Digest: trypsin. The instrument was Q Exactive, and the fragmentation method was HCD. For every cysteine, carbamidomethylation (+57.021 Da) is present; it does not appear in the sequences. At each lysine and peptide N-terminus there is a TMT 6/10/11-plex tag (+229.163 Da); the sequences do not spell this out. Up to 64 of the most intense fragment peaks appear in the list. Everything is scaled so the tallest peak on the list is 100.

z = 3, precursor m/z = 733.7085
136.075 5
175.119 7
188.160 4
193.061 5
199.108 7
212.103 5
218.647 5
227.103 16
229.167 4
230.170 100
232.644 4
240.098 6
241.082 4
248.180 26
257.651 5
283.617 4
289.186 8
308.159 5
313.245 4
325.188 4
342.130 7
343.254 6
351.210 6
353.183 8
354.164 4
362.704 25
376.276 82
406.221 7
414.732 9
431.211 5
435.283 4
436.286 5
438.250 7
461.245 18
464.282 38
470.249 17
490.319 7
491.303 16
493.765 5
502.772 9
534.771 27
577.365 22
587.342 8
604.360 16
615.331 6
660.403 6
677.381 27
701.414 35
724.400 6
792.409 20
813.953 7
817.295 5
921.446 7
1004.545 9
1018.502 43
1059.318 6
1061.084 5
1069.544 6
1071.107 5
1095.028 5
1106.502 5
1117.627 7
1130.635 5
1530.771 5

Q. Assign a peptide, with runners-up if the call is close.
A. {"PHLM[Oxidation]SQELPEDWDK": "very high"}

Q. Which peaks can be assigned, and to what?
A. 199.11: internal PE-CO, 227.10: internal PE, 230.17: whole tag, 232.64: b2++, 289.19: b3++, 342.13: internal PED, 362.70: b4++, 376.28: y1, 406.22: b5++, 436.29: a2, 461.25: b6-H2O++, 464.28: b2, 470.25: b6++, 491.30: y2, 534.77: b7++, 577.37: b3, 660.40: b4-CH4SO, 677.38: y3, 724.40: b4, 792.41: y4, 921.45: y5, 1018.50: y6

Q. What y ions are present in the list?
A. y1, y2, y3, y4, y5 and y6.

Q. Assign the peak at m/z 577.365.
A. At m/z 577.365: b3, corresponding to the first 3 residues (PHL), charge 1+.